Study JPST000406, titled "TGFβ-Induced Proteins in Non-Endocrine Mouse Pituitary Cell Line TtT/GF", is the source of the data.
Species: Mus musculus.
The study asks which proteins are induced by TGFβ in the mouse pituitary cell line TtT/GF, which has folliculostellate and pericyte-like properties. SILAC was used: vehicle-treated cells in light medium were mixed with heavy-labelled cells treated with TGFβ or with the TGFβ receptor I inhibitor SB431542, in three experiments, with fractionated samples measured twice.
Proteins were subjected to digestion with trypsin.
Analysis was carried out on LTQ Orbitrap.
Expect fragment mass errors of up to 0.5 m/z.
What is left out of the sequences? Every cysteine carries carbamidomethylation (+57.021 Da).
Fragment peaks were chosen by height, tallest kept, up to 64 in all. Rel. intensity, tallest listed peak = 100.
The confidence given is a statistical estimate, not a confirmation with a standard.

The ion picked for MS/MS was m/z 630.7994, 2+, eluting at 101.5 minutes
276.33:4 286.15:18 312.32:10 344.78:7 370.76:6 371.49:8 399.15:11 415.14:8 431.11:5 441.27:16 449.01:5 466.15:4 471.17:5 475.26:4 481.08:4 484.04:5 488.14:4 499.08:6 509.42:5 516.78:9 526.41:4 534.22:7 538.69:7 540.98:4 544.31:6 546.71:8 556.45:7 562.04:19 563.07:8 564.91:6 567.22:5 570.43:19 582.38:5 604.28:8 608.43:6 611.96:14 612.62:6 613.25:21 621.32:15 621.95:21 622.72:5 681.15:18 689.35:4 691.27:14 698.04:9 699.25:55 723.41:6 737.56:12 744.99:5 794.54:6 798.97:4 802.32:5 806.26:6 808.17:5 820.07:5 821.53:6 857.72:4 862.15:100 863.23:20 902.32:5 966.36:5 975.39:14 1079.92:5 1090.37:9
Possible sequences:
- LGDLYEEEMR(+6.02) 99%
Mods: a heavy SILAC label on R10
Precursor error: +3.4 ppm
Bond coverage: 7 of 9
Stretches of unproven order: L1-G2, M9-R10
Fragment assignments: b3 (286.15); y2 (312.32); b4 (399.15); y3 (441.27); b5-H2O (544.31); b5 (562.04); b5 M+1 (563.07); y4 (570.43); prec-H2O^2 (621.95); y5-H2O (681.15); b6 (691.27); y5 (699.25); b7-H2O (802.32); y6 (862.15); y6 M+1 (863.23); y7 (975.39); y8 (1090.37)